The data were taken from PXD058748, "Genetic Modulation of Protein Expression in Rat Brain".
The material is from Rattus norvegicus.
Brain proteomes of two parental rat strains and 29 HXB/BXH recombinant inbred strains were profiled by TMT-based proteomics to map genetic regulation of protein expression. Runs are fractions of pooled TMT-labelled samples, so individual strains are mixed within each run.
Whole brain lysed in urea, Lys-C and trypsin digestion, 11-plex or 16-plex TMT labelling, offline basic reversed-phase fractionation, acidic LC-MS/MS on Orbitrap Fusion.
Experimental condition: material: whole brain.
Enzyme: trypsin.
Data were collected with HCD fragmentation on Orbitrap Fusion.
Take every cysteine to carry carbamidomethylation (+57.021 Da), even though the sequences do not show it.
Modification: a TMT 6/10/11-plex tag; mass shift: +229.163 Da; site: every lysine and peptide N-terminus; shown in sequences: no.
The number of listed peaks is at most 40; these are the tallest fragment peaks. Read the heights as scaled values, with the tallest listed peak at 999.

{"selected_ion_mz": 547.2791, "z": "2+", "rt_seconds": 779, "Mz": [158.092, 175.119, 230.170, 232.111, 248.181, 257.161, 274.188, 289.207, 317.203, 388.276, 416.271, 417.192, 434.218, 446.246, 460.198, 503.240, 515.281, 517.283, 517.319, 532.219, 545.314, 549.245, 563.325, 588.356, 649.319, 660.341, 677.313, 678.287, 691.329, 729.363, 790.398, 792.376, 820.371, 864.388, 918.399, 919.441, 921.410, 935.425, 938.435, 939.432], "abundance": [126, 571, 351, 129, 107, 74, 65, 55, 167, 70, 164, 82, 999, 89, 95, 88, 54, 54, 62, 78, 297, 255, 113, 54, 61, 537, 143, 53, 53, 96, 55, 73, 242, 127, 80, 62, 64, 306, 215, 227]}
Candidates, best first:
1. GETCLER: 0.95
Formula: C41[13C]4H77N12[15N]O16S
Theoretical neutral mass: 1092.5436 Da
Error: -0.0 ppm
Share of listed intensity explained: 22%
Organism: Rattus norvegicus
Residues whose order the peaks leave open: G1-T3
Peak identities: 175.119 y1 | 517.283 b3 | 677.313 b4 | 790.398 b5 | 919.441 b6 | 158.092 y1-NH3 | 649.319 a4 | 230.170 intact tag